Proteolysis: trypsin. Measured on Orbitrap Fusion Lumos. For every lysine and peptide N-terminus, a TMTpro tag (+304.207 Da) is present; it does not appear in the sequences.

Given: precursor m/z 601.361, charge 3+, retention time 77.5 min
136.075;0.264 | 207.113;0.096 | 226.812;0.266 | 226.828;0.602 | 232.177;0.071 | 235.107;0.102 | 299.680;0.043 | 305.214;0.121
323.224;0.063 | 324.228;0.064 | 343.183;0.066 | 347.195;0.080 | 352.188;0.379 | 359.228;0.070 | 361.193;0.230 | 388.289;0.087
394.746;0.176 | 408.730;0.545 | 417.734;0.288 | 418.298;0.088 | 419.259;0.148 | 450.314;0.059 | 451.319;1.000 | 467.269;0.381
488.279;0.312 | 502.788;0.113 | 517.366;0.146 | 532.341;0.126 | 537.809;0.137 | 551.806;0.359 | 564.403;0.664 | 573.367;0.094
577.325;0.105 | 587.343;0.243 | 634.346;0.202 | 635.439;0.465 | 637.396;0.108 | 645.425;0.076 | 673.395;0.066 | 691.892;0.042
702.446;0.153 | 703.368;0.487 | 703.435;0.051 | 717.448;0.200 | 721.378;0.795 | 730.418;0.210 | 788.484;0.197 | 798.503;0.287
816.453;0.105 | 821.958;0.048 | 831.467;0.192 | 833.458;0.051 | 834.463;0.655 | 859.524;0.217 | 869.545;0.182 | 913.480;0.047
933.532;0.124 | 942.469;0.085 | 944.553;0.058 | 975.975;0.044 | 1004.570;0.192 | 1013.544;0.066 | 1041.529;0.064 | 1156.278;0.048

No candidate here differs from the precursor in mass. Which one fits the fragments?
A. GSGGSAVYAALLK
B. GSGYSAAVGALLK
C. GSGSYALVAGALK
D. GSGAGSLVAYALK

D
How many b and y ions match? 3 for A, 2 for B, 3 for C and 11 for D.

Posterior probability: 99%
Labelled peaks:
- 136.075: Imm-Y
- 207.113: internal-AY-CO
- 235.107: internal-AY
- 305.214: tag ion
- 451.319: y1
- 488.279: b3-H2O
- 564.403: y2
- 577.325: b4
- 634.346: b5
- 635.439: y3
- 703.368: b6-H2O
- 721.378: b6
- 798.503: y4
- 816.453: b7-H2O
- 834.463: b7
- 869.545: y5
- 933.532: b8
- 1004.570: b9